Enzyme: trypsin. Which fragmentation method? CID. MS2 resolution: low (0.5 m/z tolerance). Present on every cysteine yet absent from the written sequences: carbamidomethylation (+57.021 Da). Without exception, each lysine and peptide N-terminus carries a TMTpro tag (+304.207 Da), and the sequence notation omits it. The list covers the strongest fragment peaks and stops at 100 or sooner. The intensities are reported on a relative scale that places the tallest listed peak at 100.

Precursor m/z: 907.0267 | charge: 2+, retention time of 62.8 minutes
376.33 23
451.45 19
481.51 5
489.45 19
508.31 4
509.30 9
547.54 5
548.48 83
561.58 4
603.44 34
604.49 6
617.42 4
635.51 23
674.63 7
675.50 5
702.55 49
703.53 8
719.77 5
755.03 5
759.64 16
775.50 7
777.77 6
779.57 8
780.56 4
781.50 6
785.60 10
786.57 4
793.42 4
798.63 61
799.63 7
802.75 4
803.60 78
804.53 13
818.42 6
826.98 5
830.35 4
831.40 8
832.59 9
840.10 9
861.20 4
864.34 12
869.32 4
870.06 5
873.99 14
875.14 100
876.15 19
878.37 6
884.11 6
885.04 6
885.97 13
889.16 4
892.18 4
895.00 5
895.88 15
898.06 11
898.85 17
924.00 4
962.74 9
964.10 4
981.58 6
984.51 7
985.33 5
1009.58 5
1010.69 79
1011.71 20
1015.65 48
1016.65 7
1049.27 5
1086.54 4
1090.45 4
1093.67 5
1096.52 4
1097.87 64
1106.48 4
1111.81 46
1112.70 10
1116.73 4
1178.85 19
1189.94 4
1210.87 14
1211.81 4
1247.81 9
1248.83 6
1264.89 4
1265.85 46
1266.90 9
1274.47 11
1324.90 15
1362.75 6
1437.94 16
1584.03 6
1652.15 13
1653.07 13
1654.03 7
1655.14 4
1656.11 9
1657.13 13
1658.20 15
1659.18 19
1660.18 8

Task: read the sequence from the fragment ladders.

The precursor ion (m/z 907.0267, charge 2+) has a neutral mass of 1812.039 Da.

y ladder as read from the C-terminus, with water plus a proton (19.018) as the base:
y1 451.45: +432.43 = K(+304.21)
y2 548.48: +97.03 = P
y3 635.51: +87.03 = S
y4 798.63: +163.12 = Y
y6 1010.69: +212.06 = a mass that would fit D + P, or L/I + V
y7 1111.81: +101.12 = T
y8 1210.87: +99.06 = V
y9 1324.90: +114.03 = N
y10 1437.94: +113.04 = L/I
Final y -> MH+: 375.11 = A with the terminal +304.21

Start at 1.007 (a proton) and follow the b series from the N-terminus:
b1 376.33: +375.32 = A with the terminal +304.21
b2 489.45: +113.12 = L/I
b3 603.44: +113.99 = N
b4 702.55: +99.11 = V
b5 803.60: +101.05 = T
b7 1015.65: +212.05 = a mass that would fit D + P, or L/I + V
b8 1178.85: +163.20 = Y
b9 1265.85: +87.00 = S
b10 1362.75: +96.90 = P
Gap from the last b ion to MH+ - H2O: 432.29 = K(+304.21)

Partial sequence: ALNVT(212.05 Da)YSPK. Mass does not tell L from I, so L stands for either.

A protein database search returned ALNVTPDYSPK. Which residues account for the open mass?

212.05 Da is PD, whose residues add up to 212.080.
The whole peptide comes to 1812.028 Da, against 1812.039 measured.

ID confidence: 0.99
Marked peaks:
  451.45 y1+
  548.48 y2+
  635.51 y3+
  798.63 y4+
  1010.69 y6+
  1111.81 y7+
  1210.87 y8+
  1324.90 y9+
  1437.94 y10+
  376.33 b1+
  489.45 b2+
  603.44 b3+
  702.55 b4+
  803.60 b5+
  1015.65 b7+
  1178.85 b8+
  1265.85 b9+
  1362.75 b10+
  617.42 y3-H2O+
  781.50 y4-NH3+
  1093.67 y7-H2O+
  785.60 b5-H2O+
  1247.81 b9-H2O+
  674.63 a4+
  898.06 precursor-H2O++
  604.49 b3+ isotope
  703.53 b4+ isotope
  799.63 y4+ isotope
  804.53 b5+ isotope
  1011.71 y6+ isotope
  1016.65 b7+ isotope
  1112.70 y7+ isotope
  1211.81 y8+ isotope
  1266.90 b9+ isotope